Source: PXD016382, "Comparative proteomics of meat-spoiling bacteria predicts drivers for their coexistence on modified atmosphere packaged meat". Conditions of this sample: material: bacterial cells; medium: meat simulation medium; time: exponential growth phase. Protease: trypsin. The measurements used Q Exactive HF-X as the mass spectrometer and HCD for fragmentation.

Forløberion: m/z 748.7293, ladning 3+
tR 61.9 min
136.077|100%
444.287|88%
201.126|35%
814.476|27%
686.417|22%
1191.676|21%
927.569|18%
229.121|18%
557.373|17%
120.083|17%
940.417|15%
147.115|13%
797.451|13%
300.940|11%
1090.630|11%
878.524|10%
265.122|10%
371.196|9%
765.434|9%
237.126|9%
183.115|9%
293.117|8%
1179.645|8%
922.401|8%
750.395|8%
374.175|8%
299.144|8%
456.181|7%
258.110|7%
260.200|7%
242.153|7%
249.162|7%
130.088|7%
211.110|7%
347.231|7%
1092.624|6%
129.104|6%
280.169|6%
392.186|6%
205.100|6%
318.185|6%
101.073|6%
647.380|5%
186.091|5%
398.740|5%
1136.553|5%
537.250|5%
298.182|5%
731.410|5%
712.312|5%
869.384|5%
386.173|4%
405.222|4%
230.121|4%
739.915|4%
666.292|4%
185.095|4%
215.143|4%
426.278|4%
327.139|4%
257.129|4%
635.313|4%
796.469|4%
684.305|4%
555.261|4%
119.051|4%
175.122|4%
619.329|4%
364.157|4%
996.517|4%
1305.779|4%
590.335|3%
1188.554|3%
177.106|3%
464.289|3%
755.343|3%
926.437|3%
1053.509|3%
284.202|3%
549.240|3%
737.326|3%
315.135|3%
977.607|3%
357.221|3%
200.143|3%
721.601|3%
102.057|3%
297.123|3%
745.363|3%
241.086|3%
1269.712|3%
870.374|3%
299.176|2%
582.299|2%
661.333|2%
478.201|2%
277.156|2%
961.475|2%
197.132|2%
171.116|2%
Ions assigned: {"imm. Y": 136.077, "y4": 444.287, "a2": 201.126, "y7": 814.476, "y6": 686.417, "y10": 1191.676, "y8": 927.569, "b2": 229.121, "y5": 557.373, "b8": 940.417, "y1": 147.115, "y7-NH3": 797.451, "y9": 1090.630, "internal TY": 265.122, "internal LQE": 371.196, "internal TY-CO": 237.126, "internal YE": 293.117, "b8-H2O": 922.401, "b3-H2O": 374.175, "internal YY-CO": 299.144, "internal YYE": 456.181, "internal QE": 258.110, "y2": 260.200, "internal LQ": 242.153, "internal YL-CO": 249.162, "y1-NH3": 130.088, "b2-H2O": 211.110, "y3": 347.231, "y1-H2O": 129.104, "internal LPS-H2O": 280.169, "b3": 392.186, "imm. Q": 101.073, "internal AN": 186.091, "y7-H2O^2": 398.740, "internal LPS": 298.182, "b7": 869.384, "internal EANA": 386.173, "b5-H2O": 666.292, "internal PS": 185.095, "internal IT": 215.143, "y4-H2O": 426.278, "internal YY": 327.139, "internal ANA": 257.129, "y7-H2O": 796.469, "internal YEA": 364.157, "y8^2": 464.289, "b9": 1053.509, "b6-H2O": 737.326, "internal EAN": 315.135, "a1": 102.057, "internal EAN-H2O": 297.123, "internal NAI": 299.176, "internal YEAN": 478.201, "internal YL": 277.156, "internal IT-H2O": 197.132}
Best candidate: EVYYEANAITYLQELPSIK, almost certain, 99%
Molecular formula: C104H158N22O33
Monoisotopic mass: 2243.1362 Da
Bond coverage: 14 of 18
Species: Leuconostoc gelidum
Measured neutral mass: 2243.166 Da
Likely co-fragmented peptide: GFLSDVIAEVYKR [z=2] - y1 175.122, b2 205.100, b3 318.185, y6 765.434, y7 878.524, y9 1092.624, y10 1179.645